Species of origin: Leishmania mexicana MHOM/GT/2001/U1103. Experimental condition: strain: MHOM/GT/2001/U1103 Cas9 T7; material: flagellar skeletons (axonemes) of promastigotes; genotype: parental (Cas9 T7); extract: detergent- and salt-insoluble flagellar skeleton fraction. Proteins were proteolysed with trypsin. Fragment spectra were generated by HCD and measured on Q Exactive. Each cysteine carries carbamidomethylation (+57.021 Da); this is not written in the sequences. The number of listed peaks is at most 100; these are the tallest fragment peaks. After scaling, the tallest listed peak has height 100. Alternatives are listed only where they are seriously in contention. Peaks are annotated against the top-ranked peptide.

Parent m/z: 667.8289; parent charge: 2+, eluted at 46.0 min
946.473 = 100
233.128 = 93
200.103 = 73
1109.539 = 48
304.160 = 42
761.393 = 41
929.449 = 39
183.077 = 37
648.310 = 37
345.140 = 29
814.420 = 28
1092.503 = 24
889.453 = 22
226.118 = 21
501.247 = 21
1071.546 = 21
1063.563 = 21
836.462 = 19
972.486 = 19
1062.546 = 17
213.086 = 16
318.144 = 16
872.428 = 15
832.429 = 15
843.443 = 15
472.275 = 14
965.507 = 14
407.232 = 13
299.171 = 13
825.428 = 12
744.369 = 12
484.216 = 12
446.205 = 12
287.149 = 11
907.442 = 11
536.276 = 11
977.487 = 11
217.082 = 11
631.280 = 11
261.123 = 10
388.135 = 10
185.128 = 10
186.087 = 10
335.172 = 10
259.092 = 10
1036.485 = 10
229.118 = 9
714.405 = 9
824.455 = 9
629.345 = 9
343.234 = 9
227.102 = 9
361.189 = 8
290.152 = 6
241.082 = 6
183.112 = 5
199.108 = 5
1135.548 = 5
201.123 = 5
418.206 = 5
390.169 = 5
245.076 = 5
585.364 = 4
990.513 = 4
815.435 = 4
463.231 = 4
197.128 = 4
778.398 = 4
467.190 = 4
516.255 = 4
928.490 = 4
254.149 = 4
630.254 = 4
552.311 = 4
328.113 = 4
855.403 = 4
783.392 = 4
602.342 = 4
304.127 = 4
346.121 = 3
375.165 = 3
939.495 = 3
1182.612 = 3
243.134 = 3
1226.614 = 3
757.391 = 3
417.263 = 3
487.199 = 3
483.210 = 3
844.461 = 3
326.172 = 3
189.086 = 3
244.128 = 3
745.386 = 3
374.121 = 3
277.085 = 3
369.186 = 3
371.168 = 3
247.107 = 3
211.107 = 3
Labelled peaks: 407.232 -> y3, 536.276 -> y4, 778.398 -> y6, 907.442 -> y7, 1036.485 -> y8, 1135.548 -> y9, 200.103 -> b2, 299.171 -> b3, 343.234 -> y3-CH4SO, 472.275 -> y4-CH4SO, 585.364 -> y5-CH4SO, 714.405 -> y6-CH4SO, 843.443 -> y7-CH4SO, 972.486 -> y8-CH4SO, 183.077 -> b2-NH3
Candidates:
#1 AQVEEELEM(ox)LK	0.90
PTMs: oxidation on M9; Theoretical neutral mass: 1333.6435 Da; Precursor mass error: -0.2 ppm; Intensity explained: 19%; Bonds covered: 6 of 10; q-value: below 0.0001; Precursor neutral mass: 1333.643 Da